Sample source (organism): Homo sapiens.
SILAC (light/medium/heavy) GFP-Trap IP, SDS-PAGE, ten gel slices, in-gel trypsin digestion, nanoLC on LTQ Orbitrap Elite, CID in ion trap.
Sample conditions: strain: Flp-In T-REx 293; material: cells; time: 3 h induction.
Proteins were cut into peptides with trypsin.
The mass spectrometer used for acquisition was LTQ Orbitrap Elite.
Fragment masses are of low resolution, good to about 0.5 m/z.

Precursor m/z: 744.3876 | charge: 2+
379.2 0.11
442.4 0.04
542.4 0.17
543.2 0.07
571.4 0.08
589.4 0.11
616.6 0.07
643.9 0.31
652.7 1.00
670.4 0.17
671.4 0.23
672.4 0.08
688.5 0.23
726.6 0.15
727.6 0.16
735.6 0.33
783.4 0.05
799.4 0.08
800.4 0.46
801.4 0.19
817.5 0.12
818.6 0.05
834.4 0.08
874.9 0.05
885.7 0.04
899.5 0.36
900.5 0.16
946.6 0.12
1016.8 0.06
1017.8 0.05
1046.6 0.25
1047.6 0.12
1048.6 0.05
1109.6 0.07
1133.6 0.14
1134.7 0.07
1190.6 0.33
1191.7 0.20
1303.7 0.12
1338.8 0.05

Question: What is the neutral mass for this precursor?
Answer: 1486.761 Da. Working: subtract the proton mass 1.00728 from the m/z, then multiply by 2.

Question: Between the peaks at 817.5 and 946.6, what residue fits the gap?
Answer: The peaks are 129.1 apart, matching glutamate (E) with residue mass 129.0.

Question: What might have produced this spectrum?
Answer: LALGSFVEEYNNK[Label:2H(4)] 99%

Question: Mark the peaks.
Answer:
379.2,y3
542.4,y4
671.4,y5
800.4,y6
899.5,y7
1046.6,y8
1133.6,y9
1190.6,y10
1303.7,y11
652.7,y11++
442.4,b5
589.4,b6
688.5,b7
817.5,b8
946.6,b9
1109.6,b10
783.4,y6-NH3
571.4,b6-H2O
670.4,b7-H2O
799.4,b8-H2O
735.6,prec-H2O++
543.2,y4 isotope
672.4,y5 isotope
801.4,y6 isotope
818.6,b8 isotope
900.5,y7 isotope
1047.6,y8 isotope
1134.7,y9 isotope
1191.7,y10 isotope

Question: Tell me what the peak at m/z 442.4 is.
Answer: m/z 442.4 is identified as b5, representing the first 5 residues (LALGS), charge 1+.

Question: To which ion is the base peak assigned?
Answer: That's y11++ at m/z 652.7, in other words the last 11 residues (LGSFVEEYNNK), charge 2+.